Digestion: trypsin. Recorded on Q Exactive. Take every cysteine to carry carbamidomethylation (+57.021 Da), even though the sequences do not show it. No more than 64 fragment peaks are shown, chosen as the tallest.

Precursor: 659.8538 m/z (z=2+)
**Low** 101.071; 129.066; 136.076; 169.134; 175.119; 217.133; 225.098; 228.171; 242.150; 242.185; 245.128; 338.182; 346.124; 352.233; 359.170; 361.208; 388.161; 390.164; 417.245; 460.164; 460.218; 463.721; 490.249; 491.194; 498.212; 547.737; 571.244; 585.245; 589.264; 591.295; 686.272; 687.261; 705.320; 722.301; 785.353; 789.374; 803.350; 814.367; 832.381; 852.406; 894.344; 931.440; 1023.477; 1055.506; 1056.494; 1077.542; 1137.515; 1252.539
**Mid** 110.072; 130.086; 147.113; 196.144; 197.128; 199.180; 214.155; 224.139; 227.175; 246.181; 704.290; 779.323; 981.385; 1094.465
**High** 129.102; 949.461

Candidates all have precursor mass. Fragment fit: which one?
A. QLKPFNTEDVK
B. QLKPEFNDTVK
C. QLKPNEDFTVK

A, which is QLKPFNTEDVK.

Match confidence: 0.99
Identified fragments: a1 at 101.071 | y1-18 at 129.102 | y1-17 at 130.086 | y1 at 147.113 | a2 at 214.155 | b2-18 at 224.139 | y2-18 at 228.171 | b2 at 242.150 | y2 at 246.181 | TED internal at 346.124 | b3-18 at 352.233 | PFN internal at 359.170 | y3 at 361.208 | NTED internal at 460.164 | PFNT internal at 460.218 | y4 at 490.249 | PFNTE internal at 589.264 | y5 at 591.295 | PFNTED internal at 704.290 | y7 at 852.406 | y8-18 at 931.440 | y8 at 949.461 | b9-18 at 1055.506 | b9-17 at 1056.494 | y9 at 1077.542